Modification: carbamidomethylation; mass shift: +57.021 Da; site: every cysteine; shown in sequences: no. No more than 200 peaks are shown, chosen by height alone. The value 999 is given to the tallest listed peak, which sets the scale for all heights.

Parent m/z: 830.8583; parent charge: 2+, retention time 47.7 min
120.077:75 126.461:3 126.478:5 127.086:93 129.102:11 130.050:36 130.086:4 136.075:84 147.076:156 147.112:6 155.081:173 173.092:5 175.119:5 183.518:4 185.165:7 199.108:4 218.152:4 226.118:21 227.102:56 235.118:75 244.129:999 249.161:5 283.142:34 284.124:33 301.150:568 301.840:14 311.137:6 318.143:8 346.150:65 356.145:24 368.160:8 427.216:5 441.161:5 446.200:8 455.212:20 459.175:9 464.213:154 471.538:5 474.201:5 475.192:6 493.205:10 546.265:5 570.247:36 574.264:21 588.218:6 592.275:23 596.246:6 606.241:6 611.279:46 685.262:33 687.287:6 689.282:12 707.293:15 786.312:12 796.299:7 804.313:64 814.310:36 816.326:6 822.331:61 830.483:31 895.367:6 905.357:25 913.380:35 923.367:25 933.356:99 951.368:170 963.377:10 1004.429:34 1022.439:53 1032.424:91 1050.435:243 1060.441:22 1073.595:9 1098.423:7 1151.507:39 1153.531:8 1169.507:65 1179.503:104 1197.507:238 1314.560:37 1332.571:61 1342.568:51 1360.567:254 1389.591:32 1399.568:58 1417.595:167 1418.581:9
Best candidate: HPEEVDDEVFYGPQ [0.99]
Modified residues: none; Chemical formula: C74H101N17O27; Precursor error: -1.9 ppm; Matched intensity: 89%; Bonds covered: 11 of 13; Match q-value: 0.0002; Protein's organism: Sordaria macrospora; Precursor neutral mass: 1659.702 Da; Peptide ends: one end was not made by the enzyme; Order not fixed by the main ion series: H1-P2
Fragment ions: internal GP-CO at 127.086, y1-NH3 at 130.050, imm(Y) at 136.075, y1 at 147.076, internal GP at 155.081, y2-H2O at 226.118, y2-NH3 at 227.102, b2 at 235.118, y2 at 244.129, y3-H2O at 283.142, y3-NH3 at 284.124, y3 at 301.150, internal FY at 311.137, internal YGP at 318.143, b3-H2O at 346.150, internal PEE at 356.145, internal FYG at 368.160, y4-H2O at 446.200, internal PEEV at 455.212, internal EVDD at 459.175, y4 at 464.213, b4-H2O at 475.192, b4 at 493.205, b5-H2O at 574.264, b5 at 592.275, y5 at 611.279, internal PEEVDD at 685.262, b6-H2O at 689.282, b6 at 707.293, b7-H2O at 804.313, b7 at 822.331, a8 at 923.367, b8-H2O at 933.356, b8 at 951.368, a9 at 1022.439, b9-H2O at 1032.424, b9 at 1050.435, a10 at 1169.507, b10-H2O at 1179.503, b10 at 1197.507, a11 at 1332.571, b11-H2O at 1342.568, b11 at 1360.567, a12 at 1389.591, b12-H2O at 1399.568, b12 at 1417.595

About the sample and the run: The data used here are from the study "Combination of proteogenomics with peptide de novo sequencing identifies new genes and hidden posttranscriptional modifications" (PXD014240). The sample derives from Sordaria macrospora. Experimental condition: strain: R19027 (wild type); genotype: wild type; genome: PRJNA391581; material: mycelium; time: 7 days; medium: BMM liquid medium; method: trypsin digestion, pH 8. Protein cleavage by trypsin.